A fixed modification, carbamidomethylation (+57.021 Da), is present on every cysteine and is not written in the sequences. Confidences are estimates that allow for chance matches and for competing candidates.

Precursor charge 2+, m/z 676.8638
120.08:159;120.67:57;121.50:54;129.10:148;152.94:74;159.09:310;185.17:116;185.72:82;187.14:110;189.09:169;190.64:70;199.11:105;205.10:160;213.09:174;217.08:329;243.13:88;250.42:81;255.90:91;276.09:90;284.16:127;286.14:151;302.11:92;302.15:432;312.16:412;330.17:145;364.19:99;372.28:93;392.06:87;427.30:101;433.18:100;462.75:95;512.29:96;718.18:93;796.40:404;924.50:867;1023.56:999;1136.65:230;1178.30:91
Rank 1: DTIVKERFPTF [99%]
Elemental formula: C63H97N15O18; Monoisotopic mass: 1351.7136 Da; Precursor mass error: -0.4 ppm; Intensity explained: 57%; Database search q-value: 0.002; Protein: Pescadillo homolog (lpd-7, Q95Y89); Organism: Caenorhabditis elegans; Residues whose order the peaks leave open: D1-T2, E6-F8, P9-F11
Fragment ions:
364.19	y3
796.40	y6
924.50	y7
462.75	y7++
1023.56	y8
512.29	y8++
1136.65	y9
217.08	b2
330.17	b3
312.16	b3-H2O
189.09	a2
199.11	int(PT)
120.08	imm F

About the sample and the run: Material from Caenorhabditis elegans was analysed. Sample details: strain: syp-4::ha(ie29); gfp::cosa-1(meIs8); genotype: HA-tagged SYP-4, GFP-tagged COSA-1; material: meiotic nuclei from germline; time: young adult (48 hours after L1); medium: peptone-enriched nematode growth medium with E. coli OP50; treatment: bait: anti-HA antibody (SYP-4::HA); extract: anti-HA immunoprecipitation, in-gel digestion. Protein cleavage by chymotrypsin.